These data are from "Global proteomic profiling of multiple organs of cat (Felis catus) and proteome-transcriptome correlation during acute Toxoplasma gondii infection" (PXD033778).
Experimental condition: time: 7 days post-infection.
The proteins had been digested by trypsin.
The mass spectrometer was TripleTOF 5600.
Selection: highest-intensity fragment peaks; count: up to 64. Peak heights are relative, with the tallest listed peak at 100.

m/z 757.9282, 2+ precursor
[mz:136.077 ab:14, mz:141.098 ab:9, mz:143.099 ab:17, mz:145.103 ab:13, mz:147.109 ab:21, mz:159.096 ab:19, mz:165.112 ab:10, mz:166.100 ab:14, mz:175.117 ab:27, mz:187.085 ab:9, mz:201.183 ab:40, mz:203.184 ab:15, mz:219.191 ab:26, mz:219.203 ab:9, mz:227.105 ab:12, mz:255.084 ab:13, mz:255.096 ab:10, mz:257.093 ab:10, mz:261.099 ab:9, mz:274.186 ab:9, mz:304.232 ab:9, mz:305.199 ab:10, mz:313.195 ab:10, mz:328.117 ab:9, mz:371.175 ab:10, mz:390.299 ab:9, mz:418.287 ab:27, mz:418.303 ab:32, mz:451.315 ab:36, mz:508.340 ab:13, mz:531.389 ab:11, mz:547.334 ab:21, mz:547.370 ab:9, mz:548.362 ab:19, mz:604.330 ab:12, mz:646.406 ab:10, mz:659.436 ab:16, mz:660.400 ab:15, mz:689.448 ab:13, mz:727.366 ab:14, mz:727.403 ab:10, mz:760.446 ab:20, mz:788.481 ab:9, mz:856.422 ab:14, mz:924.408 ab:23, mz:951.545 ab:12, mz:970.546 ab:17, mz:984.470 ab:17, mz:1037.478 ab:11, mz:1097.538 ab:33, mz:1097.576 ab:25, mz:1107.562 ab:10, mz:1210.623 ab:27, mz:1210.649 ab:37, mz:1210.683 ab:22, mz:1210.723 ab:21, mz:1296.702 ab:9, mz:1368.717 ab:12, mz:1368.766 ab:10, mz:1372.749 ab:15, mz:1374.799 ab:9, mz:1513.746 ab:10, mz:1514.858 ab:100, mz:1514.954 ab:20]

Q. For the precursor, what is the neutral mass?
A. Evaluating 2 × (m/z − 1.00728) gives 1513.842 Da.

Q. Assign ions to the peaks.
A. imm. Y 136.077, y1 175.117, a1 390.299, b1 418.303, b2 531.389, b3 659.436, y5 727.366, b4 788.481, y6 856.422, b5 951.545, y7 984.470, y8 1097.576, parent 1514.858

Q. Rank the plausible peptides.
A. (itraq8)-LLQEYLFER (high, 99%)